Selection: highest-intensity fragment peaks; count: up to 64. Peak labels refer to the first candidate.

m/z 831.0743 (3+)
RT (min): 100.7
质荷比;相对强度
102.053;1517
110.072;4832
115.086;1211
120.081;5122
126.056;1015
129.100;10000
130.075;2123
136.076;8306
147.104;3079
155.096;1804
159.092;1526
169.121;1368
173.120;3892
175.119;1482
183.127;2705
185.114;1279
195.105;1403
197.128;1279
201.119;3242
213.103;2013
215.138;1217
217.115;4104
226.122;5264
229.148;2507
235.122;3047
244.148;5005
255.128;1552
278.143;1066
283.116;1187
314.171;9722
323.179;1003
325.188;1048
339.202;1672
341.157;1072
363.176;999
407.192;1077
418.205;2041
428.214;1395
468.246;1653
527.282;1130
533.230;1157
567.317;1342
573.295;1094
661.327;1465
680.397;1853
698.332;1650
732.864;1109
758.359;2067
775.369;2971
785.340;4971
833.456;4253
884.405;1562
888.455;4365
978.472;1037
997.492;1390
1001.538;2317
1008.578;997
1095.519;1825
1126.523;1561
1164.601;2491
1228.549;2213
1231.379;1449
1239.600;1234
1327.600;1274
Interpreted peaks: 175.12 -> y1, 418.21 -> y4, 533.23 -> y5, 661.33 -> y6, 775.37 -> y7, 888.46 -> y8, 1001.54 -> y9, 1164.60 -> y10, 978.47 -> y17++, 1095.52 -> y19++, 1228.55 -> b11, 110.07 -> imm. H, 120.08 -> imm. F, 136.08 -> imm. Y
First choice: SITPHTDFEAEVYILNKDEGGR [very strong]
PTMs: none; Monoisotopic mass: 2490.2027 Da; Error: -0.6 ppm; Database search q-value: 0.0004; Protein match: Elongation factor Tu (tuf, A8FKQ5); Residues: 303-324; Taxon: Campylobacter jejuni; Precursor neutral mass: 2490.201 Da

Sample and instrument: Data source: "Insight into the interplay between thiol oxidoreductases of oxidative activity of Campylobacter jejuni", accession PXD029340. Derived from Campylobacter jejuni subsp. jejuni 81116. Experimental condition: strain: 81116; genome: CP000814; material: cells; extract: periplasmic proteins (osmotic shock, TCA precipitation); medium: BHI with 5% fetal bovine serum; time: 16-18 h; setting: microaerobic, 37 °C. Protein cleavage by trypsin. Spectra were acquired on Q Exactive.